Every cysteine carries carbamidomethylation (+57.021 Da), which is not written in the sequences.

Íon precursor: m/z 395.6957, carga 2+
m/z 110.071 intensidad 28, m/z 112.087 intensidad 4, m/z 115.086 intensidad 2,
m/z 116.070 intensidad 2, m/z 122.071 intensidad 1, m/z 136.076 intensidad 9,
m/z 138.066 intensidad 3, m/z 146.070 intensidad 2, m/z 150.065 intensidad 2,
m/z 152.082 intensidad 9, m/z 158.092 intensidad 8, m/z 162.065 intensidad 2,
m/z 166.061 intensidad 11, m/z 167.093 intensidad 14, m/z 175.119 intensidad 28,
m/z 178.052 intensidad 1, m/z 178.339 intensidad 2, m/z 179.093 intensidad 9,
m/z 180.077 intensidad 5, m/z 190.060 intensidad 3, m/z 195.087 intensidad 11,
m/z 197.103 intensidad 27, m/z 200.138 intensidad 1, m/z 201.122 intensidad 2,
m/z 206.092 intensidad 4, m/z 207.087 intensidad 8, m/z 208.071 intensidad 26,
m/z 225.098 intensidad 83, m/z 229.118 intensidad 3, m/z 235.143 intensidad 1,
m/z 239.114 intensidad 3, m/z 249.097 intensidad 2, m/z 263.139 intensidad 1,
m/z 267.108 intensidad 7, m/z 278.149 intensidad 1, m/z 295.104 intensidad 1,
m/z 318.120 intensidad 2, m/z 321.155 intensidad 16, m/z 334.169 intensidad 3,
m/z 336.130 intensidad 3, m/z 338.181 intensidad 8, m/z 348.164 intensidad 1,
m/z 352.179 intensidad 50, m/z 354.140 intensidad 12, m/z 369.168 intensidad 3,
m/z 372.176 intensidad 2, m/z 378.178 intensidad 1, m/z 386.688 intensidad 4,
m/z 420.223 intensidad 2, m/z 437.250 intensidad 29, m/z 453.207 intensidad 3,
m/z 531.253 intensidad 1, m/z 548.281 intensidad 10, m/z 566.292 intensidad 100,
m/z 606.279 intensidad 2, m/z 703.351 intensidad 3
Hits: {"SHSGFQK": "very low, 30%"}
Precursor neutral mass: 789.377 Da
Interpreted peaks:
* 110.071 = imm. H
* 197.103 = a2
* 207.087 = b2-H2O
* 225.098 = b2
* 352.179 = y6++
* 386.688 = p-H2O++
* 548.281 = y5-H2O
* 566.292 = y5
* 703.351 = y6

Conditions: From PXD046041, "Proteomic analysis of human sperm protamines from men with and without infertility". In terms of species, the sample is from Homo sapiens. Experimental condition: material: sperm; extract: acid-extracted protamines, gel bands of protamine 1 and 2. Protein cleavage by trypsin. Spectra from Orbitrap Fusion Lumos.